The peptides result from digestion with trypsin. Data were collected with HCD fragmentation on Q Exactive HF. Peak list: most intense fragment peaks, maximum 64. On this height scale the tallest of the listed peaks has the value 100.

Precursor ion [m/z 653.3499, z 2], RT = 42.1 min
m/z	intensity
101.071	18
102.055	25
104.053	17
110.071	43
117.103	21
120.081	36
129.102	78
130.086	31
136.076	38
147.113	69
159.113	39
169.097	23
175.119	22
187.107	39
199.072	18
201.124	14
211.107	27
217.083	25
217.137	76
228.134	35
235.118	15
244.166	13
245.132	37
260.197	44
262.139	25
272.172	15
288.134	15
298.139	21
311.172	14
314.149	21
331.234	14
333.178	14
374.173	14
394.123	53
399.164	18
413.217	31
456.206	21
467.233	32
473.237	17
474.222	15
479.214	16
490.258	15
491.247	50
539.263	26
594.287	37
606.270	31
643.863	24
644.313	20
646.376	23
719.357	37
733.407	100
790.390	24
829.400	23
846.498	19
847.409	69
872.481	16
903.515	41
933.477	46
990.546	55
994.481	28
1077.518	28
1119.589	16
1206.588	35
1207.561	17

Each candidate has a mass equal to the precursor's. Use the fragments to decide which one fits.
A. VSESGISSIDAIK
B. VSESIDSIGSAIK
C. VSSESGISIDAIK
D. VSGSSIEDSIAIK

A fits best.

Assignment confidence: 99%
Assignments: 733.41 = y(7) | 129.10 = y(1)-H2O | 147.11 = y(1) | 990.55 = y(10) | 260.20 = y(2) | 903.52 = y(9) | 187.11 = b(2) | 159.11 = a(2) | 130.09 = y(1)-NH3 | 102.06 = imm(E) | 169.10 = b(2)-H2O | 646.38 = y(6) | 298.14 = b(3)-H2O | 846.50 = y(8) | 1119.59 = y(11) | 331.23 = y(3)